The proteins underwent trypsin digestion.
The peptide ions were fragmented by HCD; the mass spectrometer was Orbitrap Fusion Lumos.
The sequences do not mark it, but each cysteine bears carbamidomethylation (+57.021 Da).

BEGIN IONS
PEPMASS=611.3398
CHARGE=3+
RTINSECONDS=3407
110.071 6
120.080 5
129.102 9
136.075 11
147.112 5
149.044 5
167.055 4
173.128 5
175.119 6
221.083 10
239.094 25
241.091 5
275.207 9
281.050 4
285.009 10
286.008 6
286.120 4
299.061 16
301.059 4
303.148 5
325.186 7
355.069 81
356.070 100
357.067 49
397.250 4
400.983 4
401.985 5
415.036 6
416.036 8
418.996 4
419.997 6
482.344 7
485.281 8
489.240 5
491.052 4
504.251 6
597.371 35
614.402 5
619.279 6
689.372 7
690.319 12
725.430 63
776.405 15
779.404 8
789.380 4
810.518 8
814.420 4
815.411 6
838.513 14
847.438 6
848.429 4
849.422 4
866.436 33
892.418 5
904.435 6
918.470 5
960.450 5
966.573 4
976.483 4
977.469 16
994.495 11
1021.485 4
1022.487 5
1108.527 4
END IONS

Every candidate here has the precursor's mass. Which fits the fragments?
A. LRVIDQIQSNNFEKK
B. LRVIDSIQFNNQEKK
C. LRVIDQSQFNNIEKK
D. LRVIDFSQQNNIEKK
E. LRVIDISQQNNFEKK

Option A.

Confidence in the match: 99%
Peak annotations: y1 147.112; y2 275.207; y6 779.404; y7 866.436; y8 994.495; b4 482.344; b5 597.371; b6 725.430; b7 838.513; b8 966.573; y1-H2O 129.102; y7-H2O 848.429; y8-H2O 976.483; y8-NH3 977.469; y8-NH3++ 489.240; a7 810.518; imm. F 120.080